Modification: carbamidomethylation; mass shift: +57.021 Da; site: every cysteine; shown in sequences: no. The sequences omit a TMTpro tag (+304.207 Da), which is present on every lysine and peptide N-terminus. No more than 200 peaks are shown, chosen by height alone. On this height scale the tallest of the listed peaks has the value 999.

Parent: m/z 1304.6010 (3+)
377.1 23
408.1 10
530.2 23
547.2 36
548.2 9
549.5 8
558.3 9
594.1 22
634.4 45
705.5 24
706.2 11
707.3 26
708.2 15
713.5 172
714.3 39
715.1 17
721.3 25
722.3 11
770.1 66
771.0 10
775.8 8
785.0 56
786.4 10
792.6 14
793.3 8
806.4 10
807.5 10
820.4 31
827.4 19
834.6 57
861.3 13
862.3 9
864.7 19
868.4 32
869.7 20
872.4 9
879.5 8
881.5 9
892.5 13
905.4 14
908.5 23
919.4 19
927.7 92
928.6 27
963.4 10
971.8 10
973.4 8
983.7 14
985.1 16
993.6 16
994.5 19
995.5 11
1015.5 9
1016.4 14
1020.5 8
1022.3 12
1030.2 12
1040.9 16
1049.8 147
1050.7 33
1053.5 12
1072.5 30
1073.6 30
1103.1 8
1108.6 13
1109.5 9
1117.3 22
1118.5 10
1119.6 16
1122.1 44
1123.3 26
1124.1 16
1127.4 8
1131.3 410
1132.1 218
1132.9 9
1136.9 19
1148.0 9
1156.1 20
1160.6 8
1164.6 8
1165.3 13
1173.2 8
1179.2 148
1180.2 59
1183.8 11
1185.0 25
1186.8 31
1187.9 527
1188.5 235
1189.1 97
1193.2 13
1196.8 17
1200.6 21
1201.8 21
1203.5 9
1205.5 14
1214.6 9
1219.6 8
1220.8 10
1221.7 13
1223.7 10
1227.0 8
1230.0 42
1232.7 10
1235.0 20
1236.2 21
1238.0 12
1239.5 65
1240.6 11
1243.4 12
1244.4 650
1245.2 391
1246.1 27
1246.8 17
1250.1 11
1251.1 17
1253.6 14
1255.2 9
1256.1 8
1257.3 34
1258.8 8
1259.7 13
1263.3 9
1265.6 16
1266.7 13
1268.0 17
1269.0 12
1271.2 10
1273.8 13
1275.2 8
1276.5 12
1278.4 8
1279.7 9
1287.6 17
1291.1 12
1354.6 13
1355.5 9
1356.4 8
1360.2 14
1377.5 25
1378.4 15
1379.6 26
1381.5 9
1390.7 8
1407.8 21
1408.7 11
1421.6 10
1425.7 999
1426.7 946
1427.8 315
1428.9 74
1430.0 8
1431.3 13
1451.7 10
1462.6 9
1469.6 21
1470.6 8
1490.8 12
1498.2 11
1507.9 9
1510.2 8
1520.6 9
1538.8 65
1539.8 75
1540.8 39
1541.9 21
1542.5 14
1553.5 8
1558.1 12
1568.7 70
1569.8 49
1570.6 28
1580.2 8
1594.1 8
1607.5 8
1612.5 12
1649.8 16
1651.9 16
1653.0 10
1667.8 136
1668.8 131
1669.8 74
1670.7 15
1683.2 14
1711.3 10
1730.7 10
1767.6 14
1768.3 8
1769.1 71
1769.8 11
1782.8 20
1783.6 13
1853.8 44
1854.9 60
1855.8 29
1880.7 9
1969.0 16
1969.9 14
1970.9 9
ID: ALMDEEDMDDVVDADEYLIPQQGFFSSPSTSR (prob. 99%)
Modified residues: only the fixed ones; Calculated monoisotopic mass: 3910.7726 Da; Mass error: +2.2 ppm; Explained intensity: 55%; Taxon: Homo sapiens
Explained peaks: 530.2 y5-NH3; 547.2 y5; 548.2 y5 isotope; 634.4 y6; 713.5 y13²⁺; 721.3 y7; 722.3 y7 isotope; 770.1 y14²⁺; 868.4 y8; 927.7 b14²⁺; 1049.8 b16²⁺; 1072.5 y10; 1122.1 b17-H2O²⁺; 1131.3 b17²⁺; 1187.9 b18²⁺; 1200.6 y11; 1239.5 b8; 1240.6 b8 isotope; 1244.4 b19²⁺; 1425.7 y13; 1426.7 y13 isotope; 1469.6 b10; 1470.6 b10 isotope; 1538.8 y14; 1539.8 y14 isotope; 1568.7 b11; 1569.8 b11 isotope; 1667.8 b12; 1668.8 b12 isotope; 1853.8 b14; 1854.9 b14 isotope

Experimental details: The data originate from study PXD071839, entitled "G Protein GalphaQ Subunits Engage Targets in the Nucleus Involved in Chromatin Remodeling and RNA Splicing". The origin of the sample is Homo sapiens. Recorded for this sample: strain: HEK293A; material: cells; extract: streptavidin pulldown of biotinylated proteins; multiplexed conditions: Galphaq(Q209L)-TurboID, Galphaq(wild type)-TurboID, TurboID-CaaX control. Protease used: trypsin. The instrument in this experiment was Orbitrap Fusion; ions were fragmented by CID. Fragment tolerance: 0.5 m/z.